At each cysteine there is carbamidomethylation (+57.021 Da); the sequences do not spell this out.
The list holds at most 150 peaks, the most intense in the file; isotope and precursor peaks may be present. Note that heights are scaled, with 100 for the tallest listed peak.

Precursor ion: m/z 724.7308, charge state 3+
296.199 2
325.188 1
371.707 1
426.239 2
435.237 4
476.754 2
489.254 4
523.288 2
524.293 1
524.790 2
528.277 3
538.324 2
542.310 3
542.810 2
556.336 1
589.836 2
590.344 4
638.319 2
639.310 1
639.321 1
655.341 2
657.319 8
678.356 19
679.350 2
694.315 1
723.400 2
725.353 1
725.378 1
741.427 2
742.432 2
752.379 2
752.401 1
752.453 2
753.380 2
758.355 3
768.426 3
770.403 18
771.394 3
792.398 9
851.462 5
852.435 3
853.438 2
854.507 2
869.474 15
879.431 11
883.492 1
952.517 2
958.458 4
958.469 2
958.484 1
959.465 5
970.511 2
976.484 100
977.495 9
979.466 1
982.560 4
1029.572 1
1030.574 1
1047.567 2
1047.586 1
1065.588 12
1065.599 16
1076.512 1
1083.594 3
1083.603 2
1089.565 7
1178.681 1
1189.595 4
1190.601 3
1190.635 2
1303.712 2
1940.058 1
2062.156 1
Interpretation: LTQGQELVLTLPSNPTTGFR
ID confidence: 0.99
PTMs: none; Elemental formula: C96H158N26O31; Monoisotopic mass: 2171.1586 Da; Explained intensity: 67%; Bonds covered: 10 of 19; Observed mass: 2171.171 Da
Matched peaks: 976.484: y(9), 678.356: y(6), 770.403: b(7), 1065.599: b(10)-H2O, 869.474: b(8), 879.431: y(8), 977.495: y(9) 13C, 792.398: y(7), 657.319: b(6), 1089.565: y(10), 851.462: b(8)-H2O, 959.465: y(9)-NH3, 982.560: b(9), 528.277: b(5), 1083.603: b(10), 958.469: y(9)-H2O, 970.511: y(18)-H2O++, 639.310: b(6)-H2O, 1178.681: b(11)-H2O, 325.188: b(3)-H2O

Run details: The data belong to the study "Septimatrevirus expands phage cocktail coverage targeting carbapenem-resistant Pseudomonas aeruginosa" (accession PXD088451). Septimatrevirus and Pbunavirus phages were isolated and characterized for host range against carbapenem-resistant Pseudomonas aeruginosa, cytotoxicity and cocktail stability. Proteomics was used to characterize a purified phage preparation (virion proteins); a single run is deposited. Protease: trypsin. These spectra were measured on timsTOF HT.